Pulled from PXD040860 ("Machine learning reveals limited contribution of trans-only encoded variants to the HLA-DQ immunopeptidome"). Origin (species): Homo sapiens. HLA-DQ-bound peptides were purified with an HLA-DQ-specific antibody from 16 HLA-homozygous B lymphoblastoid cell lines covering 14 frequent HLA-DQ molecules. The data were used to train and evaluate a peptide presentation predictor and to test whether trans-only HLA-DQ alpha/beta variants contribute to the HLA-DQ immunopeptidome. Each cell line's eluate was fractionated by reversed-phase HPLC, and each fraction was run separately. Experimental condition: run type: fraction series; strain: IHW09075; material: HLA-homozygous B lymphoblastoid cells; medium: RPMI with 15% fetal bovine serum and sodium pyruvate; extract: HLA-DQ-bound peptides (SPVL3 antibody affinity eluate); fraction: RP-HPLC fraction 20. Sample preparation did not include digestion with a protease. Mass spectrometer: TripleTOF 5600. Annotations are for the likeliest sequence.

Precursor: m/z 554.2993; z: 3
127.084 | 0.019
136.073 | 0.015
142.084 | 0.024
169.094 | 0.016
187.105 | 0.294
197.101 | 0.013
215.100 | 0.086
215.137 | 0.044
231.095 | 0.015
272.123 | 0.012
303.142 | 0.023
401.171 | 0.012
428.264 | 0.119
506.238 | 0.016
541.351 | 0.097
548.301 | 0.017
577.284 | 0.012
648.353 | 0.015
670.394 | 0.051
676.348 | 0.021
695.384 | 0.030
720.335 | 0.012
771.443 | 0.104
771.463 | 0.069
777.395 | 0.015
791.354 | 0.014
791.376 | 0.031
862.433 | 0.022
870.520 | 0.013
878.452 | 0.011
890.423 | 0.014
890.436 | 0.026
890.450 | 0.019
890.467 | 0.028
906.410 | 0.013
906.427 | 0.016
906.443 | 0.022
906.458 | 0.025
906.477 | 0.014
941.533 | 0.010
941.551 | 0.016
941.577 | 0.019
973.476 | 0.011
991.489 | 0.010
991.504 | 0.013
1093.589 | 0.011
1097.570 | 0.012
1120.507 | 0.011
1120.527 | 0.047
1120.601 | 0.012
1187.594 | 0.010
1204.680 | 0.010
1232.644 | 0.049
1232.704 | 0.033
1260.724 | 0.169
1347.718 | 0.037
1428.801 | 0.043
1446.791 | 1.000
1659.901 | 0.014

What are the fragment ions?
| m/z | ion |
|---|---|
| 215.14 | y2 +PV |
| 428.26 | y4 +GR |
| 541.35 | y5 +L |
| 670.39 | y6 +E |
| 771.44 | y7 +T |
| 870.52 | y8 +V |
| 941.53 | y9 +A |
| 1260.72 | y11 +YR |
| 695.38 | y12^2+ +E |
| 215.10 | b2 +DV |
| 272.12 | b3 +G |
| 401.17 | b4 +E |
| 720.34 | b6 +YR |
| 791.38 | b7 +A |
| 890.44 | b8 +V |
| 991.49 | b9 +T |
| 1120.53 | b10 +E |
| 1446.79 | b13 +LGR |
| 1428.80 | y13-H2O |
| 197.10 | b2-H2O |
| 973.48 | b9-H2O |
| 187.11 | a2 |
| 548.30 | p-H2O^3+ |
| 231.10 | int. TE |
| 506.24 | int. GEYR |
| 136.07 | imm Y |

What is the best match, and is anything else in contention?
DVGEYRAVTELGRPV [99%]

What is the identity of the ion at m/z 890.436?
m/z 890.436 is assigned as b8, that is, the first 8 residues (DVGEYRAV), charge 1+.

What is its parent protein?
HLA class II histocompatibility antigen, DR beta 3 chain (HLA-DRB3, P79483), residues 72 to 86.